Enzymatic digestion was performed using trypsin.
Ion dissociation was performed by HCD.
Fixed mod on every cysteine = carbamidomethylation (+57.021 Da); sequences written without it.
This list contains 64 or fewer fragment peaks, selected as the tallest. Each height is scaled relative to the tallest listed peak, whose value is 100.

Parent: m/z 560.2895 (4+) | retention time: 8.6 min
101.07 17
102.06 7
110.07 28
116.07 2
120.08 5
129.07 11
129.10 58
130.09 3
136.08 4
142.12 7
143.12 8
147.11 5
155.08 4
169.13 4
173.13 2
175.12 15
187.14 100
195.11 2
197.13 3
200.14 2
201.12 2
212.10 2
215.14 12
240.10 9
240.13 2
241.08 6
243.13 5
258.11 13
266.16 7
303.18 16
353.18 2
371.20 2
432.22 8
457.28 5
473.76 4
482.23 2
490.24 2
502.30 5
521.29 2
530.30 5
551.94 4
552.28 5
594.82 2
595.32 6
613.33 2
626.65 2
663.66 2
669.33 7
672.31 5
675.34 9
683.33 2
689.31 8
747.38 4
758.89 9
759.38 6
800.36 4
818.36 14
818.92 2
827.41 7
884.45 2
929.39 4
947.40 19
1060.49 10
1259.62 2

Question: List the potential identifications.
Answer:
- TIEQIHKEAKIEEQEEQR: 0.99

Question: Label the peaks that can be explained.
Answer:
- 101.07: immonium Q
- 102.06: immonium E
- 110.07: immonium H
- 175.12: y1
- 187.14: a2
- 197.13: b2-H2O
- 200.14: internal AK
- 215.14: b2
- 240.10: internal EQ-H2O
- 243.13: internal IE
- 258.11: internal EQ
- 266.16: internal HK
- 303.18: y2
- 353.18: b6-NH3 2+
- 371.20: internal IEQ
- 432.22: y3
- 457.28: internal KEAK
- 551.94: y13 3+
- 552.28: y13 3+ isotope
- 675.34: y16 3+
- 689.31: y5
- 758.89: y12 2+
- 800.36: y6-H2O
- 818.36: y6
- 827.41: y13 2+
- 929.39: y7-H2O
- 947.40: y7
- 1060.49: y8
- 1259.62: y10

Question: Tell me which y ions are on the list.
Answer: y1, y2, y3, y5, y6, y7, y8, y10, y12, y13 and y16.

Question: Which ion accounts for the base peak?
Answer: m/z 187.14 is a2: the first 2 residues (TI), charge 1+, minus CO.